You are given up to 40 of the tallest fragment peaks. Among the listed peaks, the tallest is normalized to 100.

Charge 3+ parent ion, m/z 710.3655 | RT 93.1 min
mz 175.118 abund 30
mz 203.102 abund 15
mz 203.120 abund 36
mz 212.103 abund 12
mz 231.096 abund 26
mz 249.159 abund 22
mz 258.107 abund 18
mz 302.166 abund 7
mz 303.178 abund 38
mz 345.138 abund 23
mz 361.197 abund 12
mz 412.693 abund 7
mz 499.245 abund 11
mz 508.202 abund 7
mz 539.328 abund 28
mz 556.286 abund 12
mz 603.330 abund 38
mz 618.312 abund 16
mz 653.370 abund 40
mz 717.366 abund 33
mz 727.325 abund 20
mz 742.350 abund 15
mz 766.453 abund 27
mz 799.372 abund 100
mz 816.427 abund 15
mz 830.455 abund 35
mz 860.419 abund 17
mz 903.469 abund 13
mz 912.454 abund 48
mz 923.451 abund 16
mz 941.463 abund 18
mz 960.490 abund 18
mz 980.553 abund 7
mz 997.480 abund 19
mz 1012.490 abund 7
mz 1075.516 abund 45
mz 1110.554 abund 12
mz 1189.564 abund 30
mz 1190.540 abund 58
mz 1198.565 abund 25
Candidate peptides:
#1 LYPNM(ox)TAVLLHNSQLDQR	0.90
PTMs: oxidation on M5
Molecular formula: C92H149N27O29S
Precursor error: +0.5 ppm
Intensity explained: 17%
Residues whose order the peaks leave open: L1-Y2, P3-L9, N12-D16
Fragment matches:
  175.118 y1
  249.159 a2
  303.178 y2
  499.245 y8^2
  618.312 y16^3
  860.419 y7
  997.480 y8
  1110.554 y9

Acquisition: The sample originates from Mus musculus. Anti-Anks3 immunoprecipitation with Protein G magnetic beads; SDS-PAGE, 75 kDa band excised, in-gel reduction, alkylation and trypsin digestion; nanoACQUITY C18 nanoLC, Orbitrap HCD MS/MS, label-free quantitation, triplicate injections. The sample: strain: Pkd1 flox/flox; Pax8rtTA; TetOCre; material: primary kidney cell culture; extract: anti-Anks3 immunoprecipitate, 75 kDa gel band. The protein sample was treated with trypsin for digestion. These spectra were measured on Q Exactive Plus.